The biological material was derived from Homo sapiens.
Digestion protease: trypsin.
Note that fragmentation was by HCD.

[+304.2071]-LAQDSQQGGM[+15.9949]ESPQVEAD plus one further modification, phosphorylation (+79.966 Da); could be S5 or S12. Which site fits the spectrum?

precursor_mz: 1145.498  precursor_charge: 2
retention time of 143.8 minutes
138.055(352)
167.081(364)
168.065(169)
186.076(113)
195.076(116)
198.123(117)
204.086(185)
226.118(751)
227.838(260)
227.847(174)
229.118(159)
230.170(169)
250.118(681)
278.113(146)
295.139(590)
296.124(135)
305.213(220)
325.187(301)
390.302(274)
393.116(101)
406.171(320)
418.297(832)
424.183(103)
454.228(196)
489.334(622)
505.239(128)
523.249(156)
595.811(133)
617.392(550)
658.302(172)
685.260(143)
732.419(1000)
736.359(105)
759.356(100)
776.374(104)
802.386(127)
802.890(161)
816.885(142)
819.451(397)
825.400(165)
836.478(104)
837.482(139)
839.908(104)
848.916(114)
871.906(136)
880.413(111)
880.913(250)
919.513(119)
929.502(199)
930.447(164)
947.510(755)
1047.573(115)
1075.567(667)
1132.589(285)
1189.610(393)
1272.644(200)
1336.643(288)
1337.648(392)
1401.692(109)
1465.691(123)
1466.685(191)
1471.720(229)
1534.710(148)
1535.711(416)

A fit to b5 at 819.451, b6 at 947.510 and b7 at 1075.567 is obtained with S12 and not with S5. Assigned site S12: [+304.2071]-LAQDSQQGGM[+15.9949]ES[+79.9663]PQVEAD.

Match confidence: almost certain, 99%
Peak assignments: 658.30 [y6] | 418.30 [b1] | 489.33 [b2] | 617.39 [b3] | 732.42 [b4] | 819.45 [b5] | 947.51 [b6] | 1075.57 [b7] | 1132.59 [b8] | 1189.61 [b9] | 1336.64 [b10] | 1465.69 [b11] | 929.50 [b6-H2O] | 1272.64 [b10-CH4SO] | 1401.69 [b11-CH4SO] | 1534.71 [b12-H3PO4] | 390.30 [a1] | 919.51 [a6] | 1047.57 [a7] | 325.19 [int(PQV)] | 393.12 [int(S[+79.9663]PQ)] | 454.23 [int(PQVE)] | 305.21 [whole tag] | 1337.65 [b10 iso1] | 1466.69 [b11 iso1]